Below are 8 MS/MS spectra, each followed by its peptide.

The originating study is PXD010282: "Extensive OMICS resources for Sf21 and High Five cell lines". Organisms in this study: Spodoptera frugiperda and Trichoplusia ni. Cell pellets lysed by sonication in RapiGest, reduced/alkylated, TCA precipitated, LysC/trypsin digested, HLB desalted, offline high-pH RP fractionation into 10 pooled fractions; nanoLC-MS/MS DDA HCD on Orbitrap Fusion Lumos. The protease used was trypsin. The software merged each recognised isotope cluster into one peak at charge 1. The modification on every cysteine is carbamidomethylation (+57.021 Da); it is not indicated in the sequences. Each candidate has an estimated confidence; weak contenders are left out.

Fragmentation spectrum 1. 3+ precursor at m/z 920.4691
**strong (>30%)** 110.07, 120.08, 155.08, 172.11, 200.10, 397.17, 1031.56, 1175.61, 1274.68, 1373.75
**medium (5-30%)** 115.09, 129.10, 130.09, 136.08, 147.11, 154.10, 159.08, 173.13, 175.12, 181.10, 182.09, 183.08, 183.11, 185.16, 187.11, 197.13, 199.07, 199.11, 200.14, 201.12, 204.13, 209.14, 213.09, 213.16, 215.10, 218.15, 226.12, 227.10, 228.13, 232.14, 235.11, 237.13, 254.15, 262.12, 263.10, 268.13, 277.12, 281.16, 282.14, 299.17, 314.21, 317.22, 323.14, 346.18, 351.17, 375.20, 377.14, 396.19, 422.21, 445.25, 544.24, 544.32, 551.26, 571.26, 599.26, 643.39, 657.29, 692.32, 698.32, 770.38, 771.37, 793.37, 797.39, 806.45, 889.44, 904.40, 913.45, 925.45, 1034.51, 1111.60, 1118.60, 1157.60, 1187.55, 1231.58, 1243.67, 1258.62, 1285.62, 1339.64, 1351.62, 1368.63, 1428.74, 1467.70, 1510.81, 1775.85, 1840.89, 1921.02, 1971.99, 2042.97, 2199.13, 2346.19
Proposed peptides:
* QAVDFNIFEGQHVVGSPQYVVVNGR (0.99)
Matched intensity: 68%
Protein match: dihydropyrimidinase (SFRICE_006993, A0A2H1W4V5)
Order not shown by the fragments: Q1-A2, N6-I7, F8-Q11
What each peak is: y1 (175.12) | y2 (232.14) | y3 (346.18) | y4 (445.25) | y5 (544.32) | y6 (643.39) | y7 (806.45) | y9 (1031.56) | y10 (1118.60) | y11 (1175.61) | y12 (1274.68) | y13 (1373.75) | y14 (1510.81) | y18 (1971.99) | y20 (2199.13) | y21 (2346.19) | b2 (200.10) | b3 (299.17) | b17^2 (913.45) | y11-H2O (1157.60) | b2-H2O (182.09) | b2-NH3 (183.08) | b3-H2O (281.16) | b3-NH3 (282.14) | b4-H2O (396.19) | b4-NH3 (397.17) | b5-NH3 (544.24) | b6-H2O (657.29) | b7-H2O (770.38) | b7-NH3 (771.37) | b11-H2O (1231.58) | b12-H2O (1368.63) | b13-H2O (1467.70) | a2 (172.11) | internal VD-CO (187.11) | internal NI-CO (200.14) | internal HV-CO (209.14) | internal VD (215.10) | internal PQ (226.12) | internal NI (228.13) | internal DF-CO (235.11) | internal HV (237.13) | internal FN (262.12) | internal DF (263.10) | internal FE (277.12) | internal GQH (323.14) | internal FNI (375.20) | internal DFN (377.14) | internal GQHV (422.21) | imm. H (110.07) | imm. F (120.08) | imm. Y (136.08)

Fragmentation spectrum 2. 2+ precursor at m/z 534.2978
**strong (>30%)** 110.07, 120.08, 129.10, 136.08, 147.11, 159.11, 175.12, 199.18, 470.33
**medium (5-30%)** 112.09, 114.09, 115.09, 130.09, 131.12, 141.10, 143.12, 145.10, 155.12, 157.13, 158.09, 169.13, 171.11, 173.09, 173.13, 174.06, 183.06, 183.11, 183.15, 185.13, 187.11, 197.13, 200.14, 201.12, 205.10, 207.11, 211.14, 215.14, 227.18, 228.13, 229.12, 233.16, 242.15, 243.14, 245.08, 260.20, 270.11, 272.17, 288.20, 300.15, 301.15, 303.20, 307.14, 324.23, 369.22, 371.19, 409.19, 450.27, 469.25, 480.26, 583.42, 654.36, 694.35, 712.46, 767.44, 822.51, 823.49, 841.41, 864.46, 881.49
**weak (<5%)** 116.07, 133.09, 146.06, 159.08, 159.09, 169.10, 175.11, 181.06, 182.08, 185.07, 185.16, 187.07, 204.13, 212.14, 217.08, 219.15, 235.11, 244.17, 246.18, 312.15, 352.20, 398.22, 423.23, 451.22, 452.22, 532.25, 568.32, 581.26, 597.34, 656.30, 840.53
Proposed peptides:
* SVNLGFFGVK (0.99)
Matched intensity: 35%
Protein match: D-2-hydroxyglutarate dehydrogenase, mitochondrial (LOC118281643, A0A2H1V529)
Order not shown by the fragments: S1-V2
What each peak is: y1 (147.11) | y2 (246.18) | y3 (303.20) | y4 (450.27) | y5 (597.34) | y6 (654.36) | y7 (767.44) | y8 (881.49) | b2 (187.11) | b3 (301.15) | y1-H2O (129.10) | y1-NH3 (130.09) | y8-NH3 (864.46) | b2-H2O (169.10) | a2 (159.11) | internal GFFG (409.19) | imm. F (120.08)

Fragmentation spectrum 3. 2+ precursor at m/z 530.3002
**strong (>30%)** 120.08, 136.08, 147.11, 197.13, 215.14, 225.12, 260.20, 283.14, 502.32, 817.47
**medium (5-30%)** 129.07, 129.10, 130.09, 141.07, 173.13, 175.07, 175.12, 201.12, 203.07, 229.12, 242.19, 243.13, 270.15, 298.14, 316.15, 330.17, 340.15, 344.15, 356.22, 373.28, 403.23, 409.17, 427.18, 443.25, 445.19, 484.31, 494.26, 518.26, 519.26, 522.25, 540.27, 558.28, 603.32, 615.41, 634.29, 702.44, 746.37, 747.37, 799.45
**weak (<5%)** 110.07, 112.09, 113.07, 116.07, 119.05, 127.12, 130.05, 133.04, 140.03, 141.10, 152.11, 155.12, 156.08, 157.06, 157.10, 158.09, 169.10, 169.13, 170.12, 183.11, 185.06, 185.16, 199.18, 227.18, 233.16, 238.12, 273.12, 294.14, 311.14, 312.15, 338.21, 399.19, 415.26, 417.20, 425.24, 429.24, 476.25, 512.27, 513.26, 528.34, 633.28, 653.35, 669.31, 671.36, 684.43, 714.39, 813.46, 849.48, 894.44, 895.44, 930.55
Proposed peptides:
* ELDSIELLK (0.99)
Matched intensity: 57%
Order not shown by the fragments: none
What each peak is: y1 (147.11) | y2 (260.20) | y3 (373.28) | y4 (502.32) | y5 (615.41) | y6 (702.44) | y7 (817.47) | y8 (930.55) | b2 (243.13) | b4 (445.19) | b5 (558.28) | y1-H2O (129.10) | y1-NH3 (130.09) | y2-H2O (242.19) | y4-H2O (484.31) | y6-H2O (684.43) | y7-H2O (799.45) | b2-H2O (225.12) | b3-H2O (340.15) | b4-H2O (427.18) | b5-H2O (540.27) | b6-H2O (669.31) | a2 (215.14) | a3 (330.17) | a4 (417.20) | internal SI-CO (173.13) | internal DS-CO (175.07) | internal SI-H2O (183.11) | internal DS-H2O (185.06) | internal LL-CO (199.18) | internal SI (201.12) | internal DS (203.07) | internal LL (227.18) | internal LD (229.12) | internal LDS-H2O (298.14) | internal LDS (316.15) | internal IEL-H2O (338.21) | internal IEL (356.22) | internal LDSI (429.24) | internal SIEL (443.25)

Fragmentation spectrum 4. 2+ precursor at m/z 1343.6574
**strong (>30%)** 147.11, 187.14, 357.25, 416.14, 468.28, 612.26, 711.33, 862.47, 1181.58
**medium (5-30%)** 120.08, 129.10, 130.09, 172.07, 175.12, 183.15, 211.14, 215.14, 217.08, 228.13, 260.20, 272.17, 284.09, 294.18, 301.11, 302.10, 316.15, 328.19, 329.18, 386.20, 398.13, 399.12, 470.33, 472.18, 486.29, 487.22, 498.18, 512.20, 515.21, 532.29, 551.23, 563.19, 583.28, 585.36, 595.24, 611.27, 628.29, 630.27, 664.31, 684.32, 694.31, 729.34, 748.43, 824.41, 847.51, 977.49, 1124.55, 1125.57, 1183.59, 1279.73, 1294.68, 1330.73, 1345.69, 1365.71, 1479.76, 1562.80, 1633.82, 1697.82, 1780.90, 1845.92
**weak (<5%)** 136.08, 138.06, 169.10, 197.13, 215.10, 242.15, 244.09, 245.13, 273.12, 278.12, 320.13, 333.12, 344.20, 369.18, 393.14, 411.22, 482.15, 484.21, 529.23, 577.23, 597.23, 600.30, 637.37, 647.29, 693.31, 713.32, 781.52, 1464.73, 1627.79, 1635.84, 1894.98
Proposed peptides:
* TINGEDVLFAM[+15.9949]NALGFDNYVEPLK (0.99)
Matched intensity: 67%
Protein match: SFRICE_010779 (LOC118282368, A0A2H1VG94)
Order not shown by the fragments: T1-I2, E5-D6, L8-F9, A10-M11
What each peak is: y1 (147.11) | y2 (260.20) | y3 (357.25) | y4 (486.29) | y5 (585.36) | y6 (748.43) | y7 (862.47) | y8 (977.49) | y9 (1124.55) | y10 (1181.58) | y11 (1294.68) | y12 (1365.71) | y13 (1479.76) | y15 (1697.82) | b2 (215.14) | b3 (329.18) | b4 (386.20) | b6 (630.27) | b7 (729.34) | y1-H2O (129.10) | y1-NH3 (130.09) | y4-H2O (468.28) | y14-CH4SO (1562.80) | y15-CH4SO (1633.82) | y16-CH4SO (1780.90) | b2-H2O (197.13) | b4-NH3 (369.18) | b6-H2O (612.26) | b7-H2O (711.33) | b8-H2O (824.41) | a2 (187.14) | internal NG (172.07) | internal PL-CO (183.15) | internal PL (211.14) | internal DV (215.10) | internal IN (228.13) | internal ALG (242.15) | internal NY (278.12) | internal GED-H2O (284.09) | internal NGE (301.11) | internal GED (302.10) | internal GFD (320.13) | internal DVL (328.19) | internal AM[+15.9949]N (333.12) | internal DNY (393.14) | internal NGED (416.14) | imm. F (120.08) | imm. Y (136.08)

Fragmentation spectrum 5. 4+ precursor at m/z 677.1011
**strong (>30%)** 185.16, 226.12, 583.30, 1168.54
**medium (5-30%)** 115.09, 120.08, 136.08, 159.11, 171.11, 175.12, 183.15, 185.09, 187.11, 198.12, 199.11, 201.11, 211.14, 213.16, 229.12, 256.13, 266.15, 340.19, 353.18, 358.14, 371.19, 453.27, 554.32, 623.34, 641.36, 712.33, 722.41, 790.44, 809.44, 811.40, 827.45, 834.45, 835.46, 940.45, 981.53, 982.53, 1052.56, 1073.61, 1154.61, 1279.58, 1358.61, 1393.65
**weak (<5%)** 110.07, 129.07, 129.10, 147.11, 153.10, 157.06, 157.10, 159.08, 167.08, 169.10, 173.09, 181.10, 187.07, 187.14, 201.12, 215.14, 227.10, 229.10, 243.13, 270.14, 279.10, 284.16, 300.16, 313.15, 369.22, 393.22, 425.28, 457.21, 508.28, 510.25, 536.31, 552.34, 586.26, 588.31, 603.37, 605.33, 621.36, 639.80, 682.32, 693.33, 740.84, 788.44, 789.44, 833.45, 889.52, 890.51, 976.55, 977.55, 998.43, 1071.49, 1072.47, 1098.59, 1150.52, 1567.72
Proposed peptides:
* VIPLEITSVSVSSPQPMEVEPSHSR (0.99)
Matched intensity: 45%
Order not shown by the fragments: V1-I2, P3-E5, I6-V11, P14-Q15, P21-S24
What each peak is: y1 (175.12) | y5 (583.30) | y6 (712.33) | y7 (811.40) | y8 (940.45) | y9 (1071.49) | y10 (1168.54) | y12 (1393.65) | y13^2 (740.84) | y14 (1567.72) | b2 (213.16) | b5 (552.34) | y10-H2O (1150.52) | y11-NH3 (1279.58) | y11-H2O^2 (639.80) | a2 (185.16) | internal SPQ (313.15) | internal PLE (340.19) | internal PME (358.14) | internal VSSP (371.19) | internal IPLE (453.27) | internal PMEV (457.21) | internal PLEIT (554.32) | internal PQPMEV (682.32) | imm. H (110.07)

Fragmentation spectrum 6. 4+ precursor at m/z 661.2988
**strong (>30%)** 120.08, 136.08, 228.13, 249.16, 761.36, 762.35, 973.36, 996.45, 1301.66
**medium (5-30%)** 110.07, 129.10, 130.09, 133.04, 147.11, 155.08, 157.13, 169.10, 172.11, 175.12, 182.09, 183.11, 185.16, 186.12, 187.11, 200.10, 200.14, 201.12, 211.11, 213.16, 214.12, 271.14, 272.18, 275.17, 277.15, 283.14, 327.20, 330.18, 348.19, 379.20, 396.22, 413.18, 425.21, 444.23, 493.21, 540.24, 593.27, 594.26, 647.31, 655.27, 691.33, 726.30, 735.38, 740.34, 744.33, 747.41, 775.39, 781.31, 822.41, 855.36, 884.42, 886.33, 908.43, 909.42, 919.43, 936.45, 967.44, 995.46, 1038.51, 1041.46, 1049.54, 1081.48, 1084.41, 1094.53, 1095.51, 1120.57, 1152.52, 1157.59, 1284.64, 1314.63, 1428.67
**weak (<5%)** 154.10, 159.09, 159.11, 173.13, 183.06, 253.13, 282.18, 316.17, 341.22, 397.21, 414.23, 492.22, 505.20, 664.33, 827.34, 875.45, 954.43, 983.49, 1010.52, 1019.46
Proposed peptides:
* YLAPHHVGYFENLQSCADDSYR (0.99)
Matched intensity: 31%
Protein match: Coiled-coil domain-containing protein 97 (LOC118264899, A0A9R0CY65)
Order not shown by the fragments: Y1-L2, P4-G8, F10-E11, L13-Q14, S20-Y21
What each peak is: y1 (175.12) | y3 (425.21) | y4 (540.24) | y5 (655.27) | y6 (726.30) | y7 (886.33) | y8 (973.36) | b2 (277.15) | b3 (348.19) | b8 (875.45) | b9 (1038.51) | b11 (1314.63) | b12 (1428.67) | y9-NH3 (1084.41) | b3-H2O (330.18) | a2 (249.16) | a9 (1010.52) | internal LAP (282.18) | internal PHHVGY (691.33) | imm. H (110.07) | imm. F (120.08) | imm. C(cam) (133.04) | imm. Y (136.08)

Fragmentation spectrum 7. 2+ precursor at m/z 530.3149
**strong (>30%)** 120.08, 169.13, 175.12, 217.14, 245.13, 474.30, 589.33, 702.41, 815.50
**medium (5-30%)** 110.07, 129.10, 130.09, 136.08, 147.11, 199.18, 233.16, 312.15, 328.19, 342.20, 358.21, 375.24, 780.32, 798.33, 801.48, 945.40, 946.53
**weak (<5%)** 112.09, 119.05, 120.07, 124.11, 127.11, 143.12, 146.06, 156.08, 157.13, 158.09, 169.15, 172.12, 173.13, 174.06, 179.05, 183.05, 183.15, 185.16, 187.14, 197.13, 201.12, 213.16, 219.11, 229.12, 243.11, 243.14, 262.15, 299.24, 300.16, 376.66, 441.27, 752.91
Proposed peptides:
* LMLLDVISR (0.99)
Matched intensity: 54%
Order not shown by the fragments: none
What each peak is: y1 (175.12) | y2 (262.15) | y3 (375.24) | y4 (474.30) | y5 (589.33) | y6 (702.41) | y7 (815.50) | y8 (946.53) | b2 (245.13) | b3 (358.21) | y1-NH3 (158.09) | a2 (217.14) | internal IS-CO (173.13) | internal VI-CO (185.16) | internal IS (201.12) | internal VI (213.16) | internal LD (229.12) | internal LDV (328.19) | internal LLD (342.20) | internal LLDV (441.27) | imm. R-NH3 (112.09)

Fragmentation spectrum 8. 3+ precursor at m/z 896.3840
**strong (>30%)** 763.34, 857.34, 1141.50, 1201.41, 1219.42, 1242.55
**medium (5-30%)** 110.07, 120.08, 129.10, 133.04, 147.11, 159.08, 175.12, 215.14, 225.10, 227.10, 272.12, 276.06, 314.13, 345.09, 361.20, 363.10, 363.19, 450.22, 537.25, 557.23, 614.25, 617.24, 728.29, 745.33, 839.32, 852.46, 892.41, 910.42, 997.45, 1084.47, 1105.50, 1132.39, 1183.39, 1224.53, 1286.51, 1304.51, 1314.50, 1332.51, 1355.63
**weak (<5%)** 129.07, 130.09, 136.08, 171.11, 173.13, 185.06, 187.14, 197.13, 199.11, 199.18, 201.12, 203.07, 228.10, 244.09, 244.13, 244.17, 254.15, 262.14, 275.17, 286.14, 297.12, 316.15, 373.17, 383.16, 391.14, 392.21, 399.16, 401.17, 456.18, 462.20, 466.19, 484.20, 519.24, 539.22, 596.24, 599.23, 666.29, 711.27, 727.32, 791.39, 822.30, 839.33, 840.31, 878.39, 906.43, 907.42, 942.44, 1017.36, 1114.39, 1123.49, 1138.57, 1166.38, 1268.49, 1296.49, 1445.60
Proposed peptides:
* HSSSGTGNECDSIITGSSFPESSTDK (0.99)
Matched intensity: 84%
Order not shown by the fragments: H1-S2
What each peak is: y1 (147.11) | y2 (262.14) | y3 (363.19) | y4 (450.22) | y5 (537.25) | y6 (666.29) | y7 (763.34) | y8 (910.42) | y9 (997.45) | y10 (1084.47) | y11 (1141.50) | y12 (1242.55) | y13 (1355.63) | b2 (225.10) | b4 (399.16) | b5 (456.18) | b6 (557.23) | b7 (614.25) | b8 (728.29) | b9 (857.34) | b10 (1017.36) | b11 (1132.39) | b12 (1219.42) | b13 (1332.51) | b14 (1445.60) | y1-H2O (129.10) | y1-NH3 (130.09) | y2-H2O (244.13) | y5-H2O (519.24) | y7-H2O (745.33) | y7-H2O^2 (373.17) | y8-H2O (892.41) | y11-H2O (1123.49) | y12-H2O (1224.53) | b6-H2O (539.22) | b7-H2O (596.24) | b8-NH3 (711.27) | b9-H2O (839.33) | b9-NH3 (840.31) | b11-H2O (1114.39) | b12-H2O (1201.41) | b13-H2O (1314.50) | a13 (1304.51) | internal GT (159.08) | internal SI-CO (173.13) | internal DS-H2O (185.06) | internal IT-CO (187.14) | internal IT-H2O (197.13) | internal PE-CO (199.11) | internal SI (201.12) | internal DS (203.07) | internal IT (215.14) | internal PE (227.10) | internal NE (244.09) | internal CD (276.06) | internal PES (314.13) | internal DSI (316.15) | internal CDS-H2O (345.09) | internal CDS (363.10) | internal PESS (401.17) | internal PESSTD (617.24) | imm. H (110.07) | imm. F (120.08) | imm. C(cam) (133.04)